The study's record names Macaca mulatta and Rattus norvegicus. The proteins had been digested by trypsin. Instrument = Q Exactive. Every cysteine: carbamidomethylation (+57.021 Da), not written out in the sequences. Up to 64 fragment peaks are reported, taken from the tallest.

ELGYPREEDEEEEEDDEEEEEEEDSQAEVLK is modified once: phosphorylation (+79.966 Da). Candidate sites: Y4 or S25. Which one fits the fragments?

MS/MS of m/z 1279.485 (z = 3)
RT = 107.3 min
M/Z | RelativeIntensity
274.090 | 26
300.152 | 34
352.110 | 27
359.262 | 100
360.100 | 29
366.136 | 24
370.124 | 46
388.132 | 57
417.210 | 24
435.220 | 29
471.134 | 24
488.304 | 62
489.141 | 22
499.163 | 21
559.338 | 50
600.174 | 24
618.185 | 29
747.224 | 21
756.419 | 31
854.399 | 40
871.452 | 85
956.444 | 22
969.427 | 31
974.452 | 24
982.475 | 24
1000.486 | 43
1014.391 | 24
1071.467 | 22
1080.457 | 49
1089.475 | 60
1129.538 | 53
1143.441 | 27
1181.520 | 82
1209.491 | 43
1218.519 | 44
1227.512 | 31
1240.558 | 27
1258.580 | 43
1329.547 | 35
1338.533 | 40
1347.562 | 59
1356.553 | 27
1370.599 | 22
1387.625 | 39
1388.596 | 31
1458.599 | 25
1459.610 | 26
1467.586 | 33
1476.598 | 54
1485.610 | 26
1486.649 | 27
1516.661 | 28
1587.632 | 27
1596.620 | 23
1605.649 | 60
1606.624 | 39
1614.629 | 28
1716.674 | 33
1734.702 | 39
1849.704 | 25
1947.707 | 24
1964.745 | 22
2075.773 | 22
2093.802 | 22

S25 accounts for b9 at 1089.475, b11 at 1347.562 and b13 at 1605.649, which Y4 cannot do. S25 is the site: ELGYPREEDEEEEEDDEEEEEEEDS(ph)QAEVLK.

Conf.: 0.90
Labelled peaks: y3 = 359.262, y4 = 488.304, y5 = 559.338, y7 = 854.399, y8 = 969.427, y10 = 1227.512, y11 = 1356.553, y12 = 1485.610, y13 = 1614.629, b3 = 300.152, b8 = 974.452, b9 = 1089.475, b10 = 1218.519, b11 = 1347.562, b12 = 1476.598, b13 = 1605.649, b14 = 1734.702, b15 = 1849.704, b16 = 1964.745, b17 = 2093.802, y7-H3PO4 = 756.419, y8-H3PO4 = 871.452, y9-H3PO4 = 1000.486, y9-H2O = 1080.457, y10-H3PO4 = 1129.538, y10-H2O = 1209.491, y11-H3PO4 = 1258.580, y11-H2O = 1338.533, y12-H3PO4 = 1387.625, y12-H2O = 1467.586, y13-H3PO4 = 1516.661, y13-H2O = 1596.620, b8-H2O = 956.444, b9-H2O = 1071.467, b11-H2O = 1329.547, b12-H2O = 1458.599, b13-H2O = 1587.632, b14-H2O = 1716.674, b16-NH3 = 1947.707, b17-H2O = 2075.773, int. EDD = 360.100, int. EEE-H2O = 370.124, int. EEE = 388.132, int. EEDD = 489.141, b12-H2O isotope = 1459.610